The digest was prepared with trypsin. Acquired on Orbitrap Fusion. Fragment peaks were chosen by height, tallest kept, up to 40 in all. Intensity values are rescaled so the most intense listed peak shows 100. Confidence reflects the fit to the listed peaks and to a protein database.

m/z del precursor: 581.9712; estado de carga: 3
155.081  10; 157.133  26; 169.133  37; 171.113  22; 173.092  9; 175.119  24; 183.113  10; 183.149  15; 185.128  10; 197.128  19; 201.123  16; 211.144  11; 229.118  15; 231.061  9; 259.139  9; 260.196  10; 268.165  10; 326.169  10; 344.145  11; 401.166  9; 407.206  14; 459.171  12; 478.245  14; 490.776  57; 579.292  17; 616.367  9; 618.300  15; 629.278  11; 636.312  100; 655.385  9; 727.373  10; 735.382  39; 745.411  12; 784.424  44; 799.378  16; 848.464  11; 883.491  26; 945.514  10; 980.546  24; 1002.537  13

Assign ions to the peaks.
175.119 y1
407.206 y3
478.245 y4
579.292 y5
636.312 y6
735.382 y7
848.464 y8
945.514 y9
1002.537 y10
171.113 b2
401.166 b4
629.278 b6
799.378 b8
259.139 y2-NH3
618.300 y6-H2O
155.081 internal GP
173.092 internal TA
183.149 internal PL-CO
201.123 internal DL-CO
211.144 internal PL
229.118 internal DL
231.061 internal DD
268.165 internal LGP
344.145 internal DDL
459.171 internal DDLD

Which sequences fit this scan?
AVDDLDLGPLVGTAMTR
Estimated confidence: 0.99
Competing matches: -